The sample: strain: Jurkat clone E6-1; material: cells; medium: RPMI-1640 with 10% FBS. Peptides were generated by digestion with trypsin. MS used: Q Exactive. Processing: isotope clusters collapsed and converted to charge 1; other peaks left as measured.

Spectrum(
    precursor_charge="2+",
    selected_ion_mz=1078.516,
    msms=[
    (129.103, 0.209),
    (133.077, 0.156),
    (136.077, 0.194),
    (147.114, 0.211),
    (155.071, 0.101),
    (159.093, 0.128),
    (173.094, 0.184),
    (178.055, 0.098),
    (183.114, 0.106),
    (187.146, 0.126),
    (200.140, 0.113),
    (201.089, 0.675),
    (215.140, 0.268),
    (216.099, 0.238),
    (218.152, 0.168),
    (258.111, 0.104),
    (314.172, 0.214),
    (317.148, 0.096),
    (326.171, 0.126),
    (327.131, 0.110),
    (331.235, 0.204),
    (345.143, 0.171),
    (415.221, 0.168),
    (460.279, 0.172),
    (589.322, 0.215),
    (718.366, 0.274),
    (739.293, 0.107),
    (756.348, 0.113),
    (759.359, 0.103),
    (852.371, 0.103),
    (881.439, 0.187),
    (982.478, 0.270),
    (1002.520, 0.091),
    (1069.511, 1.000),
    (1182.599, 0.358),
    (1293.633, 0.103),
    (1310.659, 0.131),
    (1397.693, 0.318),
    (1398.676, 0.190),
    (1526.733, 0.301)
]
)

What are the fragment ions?
147.114 -> y1 +K, 218.152 -> y2 +A, 331.235 -> y3 +L, 460.279 -> y4 +E, 589.322 -> y5 +E, 718.366 -> y6 +E, 881.439 -> y7 +Y, 982.478 -> y8 +T, 1069.511 -> y9 +S, 1182.599 -> y10 +I, 1310.659 -> y11 +Q, 1397.693 -> y12 +S, 1526.733 -> y13 +E, 201.089 -> b2 +AE, 314.172 -> b3 +L, 415.221 -> b4 +T, 759.359 -> b7 +SQE, 129.103 -> y1-H2O, 200.140 -> y2-H2O, 1293.633 -> y11-NH3, 173.094 -> a2, 187.146 -> internal LT-CO, 215.140 -> internal LT, 216.099 -> internal SQ, 258.111 -> internal QE, 317.148 -> internal TSQ, 327.131 -> internal SQE-H2O, 345.143 -> internal SQE, 136.077 -> Y immonium

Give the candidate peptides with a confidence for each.
* AELTSQESQISTYEEELAK (99%)

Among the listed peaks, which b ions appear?
b2, b3, b4 and b7.

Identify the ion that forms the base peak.
At m/z 1069.511 the ion is y9, which denotes the last 9 residues (STYEEELAK), charge 1+.

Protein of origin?
Epidermal growth factor receptor substrate 15 (EPS15, P42566), residues 431 to 449.

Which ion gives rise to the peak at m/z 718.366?
The m/z 718.366 peak is y6, meaning the last 6 residues (EEELAK), charge 1+.